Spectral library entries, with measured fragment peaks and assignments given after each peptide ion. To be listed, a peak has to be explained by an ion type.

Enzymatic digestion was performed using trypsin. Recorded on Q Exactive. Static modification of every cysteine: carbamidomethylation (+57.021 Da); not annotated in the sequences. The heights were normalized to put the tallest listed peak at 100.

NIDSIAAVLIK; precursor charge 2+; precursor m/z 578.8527
129.103 16 y1-H2O
130.087 9 y1-NH3
147.113 17 y1
200.140 100 a2
211.108 5 b2-NH3
228.135 15 b2
242.151 11 int. AAV
260.198 9 y2
272.161 3 int. SIA
284.197 4 int. AVL
298.140 6 int. IDS-H2O
316.150 8 int. IDS
326.134 3 b3-NH3
343.198 3 int. SIAA
355.236 9 int. IAAV
373.283 9 y3
387.188 8 int. DSIA
472.349 3 y4
543.386 2 y5
614.423 9 y6
727.508 3 y7
814.535 3 y8
929.559 13 y9
Certainty: 0.99

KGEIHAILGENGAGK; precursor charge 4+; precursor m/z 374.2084
102.055 25 immonium E
110.072 38 immonium H
129.103 74 y1-H2O
130.087 28 y1-NH3
147.113 30 y1
186.124 9 b2
204.135 36 y2
283.157 43 b5 2+
332.192 23 y4
428.251 8 b4
429.210 7 y5-NH3
608.348 8 a6
636.347 100 b6
Certainty: 0.95

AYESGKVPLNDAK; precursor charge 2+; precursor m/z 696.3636
129.103 65 y1-H2O
136.076 89 immonium Y
147.113 29 y1
186.124 13 int. GK
207.113 100 a2
218.150 39 y2
235.108 39 b2
273.156 7 int. SGK
325.189 6 int. PLN
333.180 5 y3
440.215 18 int. PLND
447.215 10 y4
657.360 86 y6
756.430 11 y7
1028.565 9 y10
Certainty: 0.99